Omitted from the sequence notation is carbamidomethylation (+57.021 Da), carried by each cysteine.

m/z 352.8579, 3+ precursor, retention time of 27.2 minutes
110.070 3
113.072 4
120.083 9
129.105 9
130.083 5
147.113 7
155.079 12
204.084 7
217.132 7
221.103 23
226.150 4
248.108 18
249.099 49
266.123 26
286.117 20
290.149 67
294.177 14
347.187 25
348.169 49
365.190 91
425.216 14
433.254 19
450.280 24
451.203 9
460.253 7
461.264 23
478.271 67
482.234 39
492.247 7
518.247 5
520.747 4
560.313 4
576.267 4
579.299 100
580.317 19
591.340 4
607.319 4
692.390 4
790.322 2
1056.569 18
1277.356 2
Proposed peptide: QHVIPGMFK 0.99
PTMs: none; Monoisotopic mass: 1055.5586 Da; Explained intensity: 82%; Neutral mass: 1055.552 Da
Labelled peaks: 110.070 imm(H); 120.083 imm(F); 129.105 y1-H2O; 130.083 y1-NH3; 147.113 y1; 155.079 internal PG; 248.108 b2-H2O; 249.099 b2-NH3; 266.123 b2; 286.117 internal PGM; 290.149 y5++; 294.177 y2; 347.187 precursor-NH3+++; 348.169 b3-NH3; 365.190 b3; 425.216 y3; 450.280 a4; 460.253 b4-H2O; 478.271 b4; 482.234 y4; 579.299 y5; 692.390 y6; 1056.569 precursor

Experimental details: Digestion: trypsin.